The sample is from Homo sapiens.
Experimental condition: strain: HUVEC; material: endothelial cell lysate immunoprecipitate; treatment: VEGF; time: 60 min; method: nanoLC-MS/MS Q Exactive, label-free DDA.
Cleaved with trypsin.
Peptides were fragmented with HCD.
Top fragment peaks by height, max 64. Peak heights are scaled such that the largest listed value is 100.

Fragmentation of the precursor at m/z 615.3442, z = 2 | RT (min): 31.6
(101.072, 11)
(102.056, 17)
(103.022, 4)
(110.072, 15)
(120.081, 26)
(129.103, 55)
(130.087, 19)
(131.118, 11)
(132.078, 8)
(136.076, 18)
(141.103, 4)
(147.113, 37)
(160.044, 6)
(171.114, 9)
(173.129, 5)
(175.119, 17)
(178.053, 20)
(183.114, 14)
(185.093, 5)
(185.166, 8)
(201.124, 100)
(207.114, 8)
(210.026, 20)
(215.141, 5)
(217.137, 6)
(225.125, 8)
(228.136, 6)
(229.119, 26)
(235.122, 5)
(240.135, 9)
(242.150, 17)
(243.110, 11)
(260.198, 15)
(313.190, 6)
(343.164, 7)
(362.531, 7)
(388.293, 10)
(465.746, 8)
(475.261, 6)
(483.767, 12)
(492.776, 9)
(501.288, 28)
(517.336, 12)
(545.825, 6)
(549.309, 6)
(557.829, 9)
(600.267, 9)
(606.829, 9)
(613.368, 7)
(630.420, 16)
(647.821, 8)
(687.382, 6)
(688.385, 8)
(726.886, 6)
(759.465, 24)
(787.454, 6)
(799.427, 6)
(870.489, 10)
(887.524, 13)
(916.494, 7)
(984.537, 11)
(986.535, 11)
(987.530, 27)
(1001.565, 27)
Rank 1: DLNQEIEKLK
ID confidence: 99%
Not ruled out: nothing close
Elemental formula: C53H92N14O19
Monoisotopic mass: 1228.6663 Da
Precursor mass error: +6.1 ppm
Intensity explained: 56%
Cleavages seen: 9 of 9
Organism: Homo sapiens
Observed mass: 1228.674 Da
Order not shown by the fragments: none
Explained peaks: 101.07 [immonium Q], 102.06 [immonium E], 129.10 [y1-H2O], 130.09 [y1-NH3], 147.11 [y1], 201.12 [a2], 228.14 [LN internal], 229.12 [b2], 243.11 [NQ internal], 260.20 [y2], 343.16 [b3], 388.29 [y3], 492.78 [y8-NH3++], 501.29 [y8++], 517.34 [y4], 557.83 [y9++], 600.27 [b5], 606.83 [parent-NH3++], 630.42 [y5], 759.47 [y6], 870.49 [y7-NH3], 887.52 [y7], 984.54 [y8-NH3], 1001.57 [y8]